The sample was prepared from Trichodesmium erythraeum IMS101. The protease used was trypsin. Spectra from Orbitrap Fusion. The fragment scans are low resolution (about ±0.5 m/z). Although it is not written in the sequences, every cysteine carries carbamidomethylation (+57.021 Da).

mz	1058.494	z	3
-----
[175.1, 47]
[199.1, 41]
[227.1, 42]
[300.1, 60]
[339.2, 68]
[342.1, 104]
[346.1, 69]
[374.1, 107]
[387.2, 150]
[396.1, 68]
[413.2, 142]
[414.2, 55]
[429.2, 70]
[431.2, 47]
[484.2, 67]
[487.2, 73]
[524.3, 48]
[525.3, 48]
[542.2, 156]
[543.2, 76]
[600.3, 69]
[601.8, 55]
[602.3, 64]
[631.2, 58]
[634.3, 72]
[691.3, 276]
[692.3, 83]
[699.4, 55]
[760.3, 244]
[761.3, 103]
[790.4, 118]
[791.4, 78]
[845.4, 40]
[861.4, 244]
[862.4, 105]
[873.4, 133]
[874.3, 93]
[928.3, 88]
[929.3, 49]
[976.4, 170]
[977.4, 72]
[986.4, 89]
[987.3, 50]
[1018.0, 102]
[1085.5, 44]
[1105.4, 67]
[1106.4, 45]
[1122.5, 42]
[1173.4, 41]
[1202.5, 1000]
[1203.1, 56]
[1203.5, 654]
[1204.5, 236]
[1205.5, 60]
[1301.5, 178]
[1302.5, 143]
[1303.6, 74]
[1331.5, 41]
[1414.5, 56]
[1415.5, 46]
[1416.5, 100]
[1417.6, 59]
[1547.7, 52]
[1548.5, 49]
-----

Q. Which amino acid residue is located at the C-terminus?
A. The residue is arginine (R).

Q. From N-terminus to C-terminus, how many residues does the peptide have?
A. 28 amino acid residues.

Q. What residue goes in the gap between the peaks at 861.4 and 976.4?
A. The gap comes to 115.0. The residue that fits is aspartate (D), residue mass 115.0.

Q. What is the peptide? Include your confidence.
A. EINGQPCEPFELLVMDVPEDAVGGCIER
Match probability: 99%

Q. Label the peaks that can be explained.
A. 175.1 y1, 346.1 y6++, 396.1 b4-H2O, 431.2 y8++, 524.3 b5-H2O, 525.3 b5-NH3, 542.2 b5, 543.2 b5 isotope, 601.8 y11++, 634.3 y5, 691.3 y6, 692.3 y6 isotope, 790.4 y7, 861.4 y8, 862.4 y8 isotope, 928.3 b8, 929.3 b8 isotope, 976.4 y9, 986.4 b17++, 1105.4 y10, 1106.4 y10 isotope, 1202.5 y11, 1301.5 b11 or y12, 1414.5 b12, 1415.5 b12 isotope, 1416.5 y13, 1417.6 y13 isotope, 1547.7 y14, 1548.5 y14 isotope

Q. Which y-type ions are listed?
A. y1, y5, y6, y7, y8, y9, y10, y11, y13 and y14.

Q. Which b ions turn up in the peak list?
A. b5, b8, b12 and b17.

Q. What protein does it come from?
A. Large ribosomal subunit assembly factor BipA (bipA, Q10WE5), residues 391 to 418.